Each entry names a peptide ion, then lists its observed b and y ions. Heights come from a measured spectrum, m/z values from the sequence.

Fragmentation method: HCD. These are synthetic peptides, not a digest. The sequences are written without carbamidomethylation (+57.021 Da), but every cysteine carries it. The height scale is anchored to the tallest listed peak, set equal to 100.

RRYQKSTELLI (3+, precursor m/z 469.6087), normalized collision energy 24
132.102[19] <y1>
245.186[10] <y2>
366.717[1] <b5++>
410.233[1] <b6++>
460.757[2] <b7++>
525.278[11] <b8++>
581.820[82] <b9++>
638.362[100] <b10++>

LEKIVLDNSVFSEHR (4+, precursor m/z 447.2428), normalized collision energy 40
156.593[1] <y2++>
175.119[47] <y1>
243.134[10] <b2>
264.630[5] <y4++>
312.178[58] <y2>
338.164[14] <y5++>
371.229[17] <b3>
387.698[2] <y6++>
406.250[1] <b7++>
431.214[1] <y7++>
441.220[15] <y3>
484.313[23] <b4>
528.253[60] <y4>
545.749[1] <y9++>
583.381[12] <b5>
675.321[100] <y5>
696.465[2] <b6>
774.389[14] <y6>
811.492[2] <b7>
861.421[10] <y7>
975.464[3] <y8>
1090.491[5] <y9>

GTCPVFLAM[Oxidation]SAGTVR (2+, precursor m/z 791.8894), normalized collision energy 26
159.076[1] <b2>
175.119[10] <y1>
274.187[5] <y2>
319.107[27] <b3>
375.235[4] <y3>
416.160[5] <b4>
432.257[19] <y4>
503.294[9] <y5>
515.228[20] <b5>
534.779[7] <y10++>
584.313[1] <y11++>
590.326[18] <y6>
632.840[100] <y12++>
662.297[15] <b6>
712.855[73] <y13++>
737.361[28] <y7>
775.381[18] <b7>
808.398[75] <y8>
846.418[4] <b8>
921.482[68] <y9>
993.453[3] <b9>
1068.551[79] <y10>
1151.522[1] <b11>
1167.619[11] <y11>
1264.672[94] <y12>
1424.703[1] <y13>

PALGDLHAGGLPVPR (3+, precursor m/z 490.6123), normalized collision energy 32
169.097[64] <b2>
175.119[9] <y1>
186.124[4] <y3++>
234.650[7] <y4++>
272.172[23] <y2>
282.181[10] <b3>
339.203[6] <b4>
352.690[36] <b7++>
371.240[4] <y3>
388.208[6] <b8++>
416.719[6] <b9++>
445.230[12] <b10++>
452.262[52] <y9++>
454.230[26] <b5>
468.293[63] <y4>
501.772[5] <b11++>
508.804[26] <y10++>
566.317[5] <y11++>
567.314[14] <b6>
581.377[6] <y5>
594.828[32] <y12++>
638.398[15] <y6>
651.370[58] <y13++>
686.888[72] <y14++>
695.420[92] <y7>
704.373[4] <b7>
766.457[100] <y8>
889.453[5] <b10>
903.516[20] <y9>
1002.537[3] <b11>
1016.600[4] <y10>
1188.648[3] <y12>

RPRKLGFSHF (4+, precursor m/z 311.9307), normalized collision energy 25
166.086[100] <y1>
205.635[12] <b3++>
236.826[10] <b6+++>
269.126[16] <y4++>
269.682[58] <b4++>
303.145[31] <y2>
314.859[9] <b8+++>
326.224[8] <b5++>
354.735[30] <b6++>
360.546[55] <b9+++>
390.177[81] <y3>
428.269[12] <b7++>
471.785[70] <b8++>
537.246[23] <y4>
544.804[7] <y9++>
594.267[25] <y5>

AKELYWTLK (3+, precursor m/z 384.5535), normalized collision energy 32
147.113[100] <y1>
200.139[24] <b2>
260.197[50] <y2>
329.182[21] <b3>
361.245[55] <y3>
442.266[20] <b4>
547.324[39] <y4>
605.329[7] <b5>
710.387[3] <y5>

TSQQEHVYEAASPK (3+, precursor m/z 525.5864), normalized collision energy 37
147.113[15] <y1>
189.087[24] <b2>
237.140[7] <y5++>
244.166[100] <y2>
317.146[1] <b3>
331.198[30] <y3>
356.156[3] <b6++>
383.193[1] <y7++>
402.235[8] <y4>
405.691[1] <b7++>
445.204[2] <b4>
473.272[23] <y5>
501.256[17] <y9++>
551.744[1] <b9++>
565.777[4] <y10++>
574.247[1] <b5>
587.262[2] <b10++>
602.314[22] <y6>
629.807[5] <y11++>
693.836[3] <y12++>
711.306[9] <b6>
737.352[15] <y13++>
765.378[44] <y7>
810.374[2] <b7>
864.446[20] <y8>
973.437[1] <b8>
1001.505[13] <y9>
1102.480[1] <b9>
1130.548[6] <y10>
1173.517[1] <b10>
1258.606[2] <y11>

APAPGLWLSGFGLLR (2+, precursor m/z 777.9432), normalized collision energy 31
169.097[25] <b2>
175.119[7] <y1>
240.134[19] <b3>
458.309[6] <y4>
507.293[6] <b6>
658.380[100] <y12++>
662.398[12] <y6>
693.372[6] <b7>
693.898[11] <y13++>
742.425[7] <y14++>
749.430[35] <y7>
862.515[35] <y8>
1048.594[37] <y9>
1161.678[7] <y10>
1218.699[9] <y11>
1315.752[33] <y12>
1386.789[19] <y13>

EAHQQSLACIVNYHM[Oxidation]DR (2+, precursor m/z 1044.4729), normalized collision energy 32
175.119[44] <y1>
290.146[14] <y2>
338.146[100] <b3>
437.181[16] <y3>
466.204[64] <b4>
574.240[29] <y4>
594.263[48] <b5>
681.295[27] <b6>
737.304[17] <y5>
794.379[22] <b7>
826.386[5] <b14++>
851.346[37] <y6>
865.416[31] <b8>
875.904[8] <y14++>
944.433[46] <y15++>
950.415[27] <y7>
979.952[8] <y16++>
1025.447[17] <b9>
1063.499[14] <y8>
1138.531[12] <b10>
1223.530[28] <y9>
1237.599[18] <b11>
1294.567[49] <y10>
1351.642[7] <b12>
1407.651[17] <y11>
1494.683[31] <y12>
1514.706[7] <b13>
1622.741[25] <y13>
1651.765[3] <b14>
1750.800[12] <y14>

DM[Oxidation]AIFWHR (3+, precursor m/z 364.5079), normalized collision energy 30
156.593[14] <y2++>
175.119[59] <y1>
249.632[8] <y3++>
263.070[14] <b2>
312.178[100] <y2>
323.166[46] <y4++>
334.107[14] <b3>
379.708[15] <y5++>
415.227[3] <y6++>
498.257[61] <y3>
645.326[85] <y4>
758.410[5] <y5>